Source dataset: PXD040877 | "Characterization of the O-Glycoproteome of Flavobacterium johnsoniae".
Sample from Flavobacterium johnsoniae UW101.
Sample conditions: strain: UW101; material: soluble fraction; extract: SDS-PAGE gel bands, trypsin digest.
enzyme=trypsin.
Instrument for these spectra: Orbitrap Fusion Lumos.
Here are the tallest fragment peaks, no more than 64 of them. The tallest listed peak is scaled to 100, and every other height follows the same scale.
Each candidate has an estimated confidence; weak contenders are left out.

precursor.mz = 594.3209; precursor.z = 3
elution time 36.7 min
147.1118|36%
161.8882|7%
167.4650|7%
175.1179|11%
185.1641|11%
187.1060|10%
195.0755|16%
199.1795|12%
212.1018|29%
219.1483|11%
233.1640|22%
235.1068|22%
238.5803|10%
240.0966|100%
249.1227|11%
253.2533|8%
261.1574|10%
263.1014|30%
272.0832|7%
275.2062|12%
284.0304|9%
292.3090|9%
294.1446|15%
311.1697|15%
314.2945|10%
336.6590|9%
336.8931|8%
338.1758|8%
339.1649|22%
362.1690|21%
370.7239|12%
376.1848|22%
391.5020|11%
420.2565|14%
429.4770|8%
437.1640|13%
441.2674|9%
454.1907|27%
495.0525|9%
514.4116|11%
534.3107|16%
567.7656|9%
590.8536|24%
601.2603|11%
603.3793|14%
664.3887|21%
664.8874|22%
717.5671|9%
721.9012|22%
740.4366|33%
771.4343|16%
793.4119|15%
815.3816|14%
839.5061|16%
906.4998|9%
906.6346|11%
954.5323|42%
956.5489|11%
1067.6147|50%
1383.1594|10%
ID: [Gln->pyro-Glu]-QQVDFLLDVHNTIKK [confident, 99%]
Monoisotopic mass: 1779.9519 Da
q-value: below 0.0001
Residues whose order the peaks leave open: Q1-Q2, N11-I13
Ion assignments:
| m/z | ion |
|---|---|
| 147.11 | y(1) |
| 212.10 | a(2) |
| 233.16 | internal-FL-CO |
| 235.11 | internal-DF-CO |
| 240.10 | b(2) |
| 261.16 | internal-FL |
| 263.10 | internal-DF |
| 275.21 | y(2) |
| 311.17 | a(3) |
| 339.16 | b(3) |
| 362.17 | internal-VDF |
| 370.72 | y(6)²⁺ |
| 376.18 | internal-DFL |
| 420.26 | y(7)²⁺ |
| 437.16 | b(4)-NH3 |
| 441.27 | internal-LLDV |
| 454.19 | b(4) |
| 534.31 | y(9)²⁺ |
| 590.85 | y(10)²⁺ |
| 601.26 | b(5) |
| 603.38 | y(5) |
| 664.39 | y(11)²⁺ |
| 664.89 | y(11)²⁺ isotope |
| 721.90 | y(12)²⁺ |
| 740.44 | y(6) |
| 771.43 | y(13)²⁺ |
| 839.51 | y(7) |
| 954.53 | y(8) |
| 1067.61 | y(9) |